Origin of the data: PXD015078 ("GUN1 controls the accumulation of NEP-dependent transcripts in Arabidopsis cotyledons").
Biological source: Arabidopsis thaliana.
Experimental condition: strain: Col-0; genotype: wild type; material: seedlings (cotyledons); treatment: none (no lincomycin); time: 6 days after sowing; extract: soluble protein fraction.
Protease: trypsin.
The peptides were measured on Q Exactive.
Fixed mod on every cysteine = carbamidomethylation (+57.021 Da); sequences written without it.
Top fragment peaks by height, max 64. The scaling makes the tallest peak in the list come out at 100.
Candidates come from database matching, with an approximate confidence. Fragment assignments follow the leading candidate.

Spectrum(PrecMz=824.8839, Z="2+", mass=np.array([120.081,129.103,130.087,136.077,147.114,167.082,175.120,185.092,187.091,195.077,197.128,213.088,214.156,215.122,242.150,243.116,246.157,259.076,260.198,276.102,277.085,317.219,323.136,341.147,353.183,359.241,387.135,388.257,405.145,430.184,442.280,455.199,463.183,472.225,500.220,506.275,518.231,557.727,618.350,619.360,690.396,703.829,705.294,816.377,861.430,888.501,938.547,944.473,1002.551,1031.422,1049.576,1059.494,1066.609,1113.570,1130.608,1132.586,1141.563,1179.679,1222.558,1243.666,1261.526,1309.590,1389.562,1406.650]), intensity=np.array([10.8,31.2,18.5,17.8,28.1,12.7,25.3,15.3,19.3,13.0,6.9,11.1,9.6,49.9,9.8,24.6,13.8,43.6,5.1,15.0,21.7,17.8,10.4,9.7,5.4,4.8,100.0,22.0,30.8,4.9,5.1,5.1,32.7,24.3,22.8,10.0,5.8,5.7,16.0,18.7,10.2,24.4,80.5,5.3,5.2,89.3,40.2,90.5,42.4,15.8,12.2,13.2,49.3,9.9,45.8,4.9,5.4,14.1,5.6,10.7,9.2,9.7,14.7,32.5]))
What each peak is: none
ID: unknown
Neutral mass: 1647.753 Da